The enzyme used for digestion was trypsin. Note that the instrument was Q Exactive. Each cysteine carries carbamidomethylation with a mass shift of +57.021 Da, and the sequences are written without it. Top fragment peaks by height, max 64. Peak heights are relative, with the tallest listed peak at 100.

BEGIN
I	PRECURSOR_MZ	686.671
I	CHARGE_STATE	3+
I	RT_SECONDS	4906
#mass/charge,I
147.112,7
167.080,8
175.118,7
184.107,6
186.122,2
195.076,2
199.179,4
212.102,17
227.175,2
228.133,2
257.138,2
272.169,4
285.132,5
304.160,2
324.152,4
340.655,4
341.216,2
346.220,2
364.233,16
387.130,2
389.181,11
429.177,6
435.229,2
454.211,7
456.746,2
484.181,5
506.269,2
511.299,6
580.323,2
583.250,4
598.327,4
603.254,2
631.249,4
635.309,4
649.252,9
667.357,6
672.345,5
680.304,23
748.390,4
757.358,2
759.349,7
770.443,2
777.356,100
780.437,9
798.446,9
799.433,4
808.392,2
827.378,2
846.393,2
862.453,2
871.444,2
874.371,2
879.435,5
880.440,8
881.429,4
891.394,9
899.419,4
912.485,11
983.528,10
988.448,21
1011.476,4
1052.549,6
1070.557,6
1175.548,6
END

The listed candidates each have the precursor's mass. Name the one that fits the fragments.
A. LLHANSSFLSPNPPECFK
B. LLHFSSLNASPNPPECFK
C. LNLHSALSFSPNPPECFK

(B)
The b and y ion matches total 13 for A, 18 for B and 13 for C.

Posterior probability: 90%
Marked peaks: y1 at 147.112, internal-PN-CO at 184.107, a2 at 199.179, internal-PN at 212.102, b2 at 227.175, internal-LN at 228.133, internal-HF-CO at 257.138, internal-HF at 285.132, internal-PPE at 324.152, y5 2+ at 340.655, b3-H2O at 346.220, b3 at 364.233, internal-PEC at 387.130, y6 2+ at 389.181, y3 at 454.211, b8 2+ at 456.746, internal-PPEC at 484.181, b4 at 511.299, b5-H2O at 580.323, y4 at 583.250, b5 at 598.327, internal-PPECF at 631.249, b6-H2O at 667.357, y5 at 680.304, y6-H2O at 759.349, y6 at 777.356, b7-H2O at 780.437, b7 at 798.446, y7-NH3 at 874.371, y7 at 891.394, b8 at 912.485, b9 at 983.528, y8 at 988.448, b10-H2O at 1052.549, b10 at 1070.557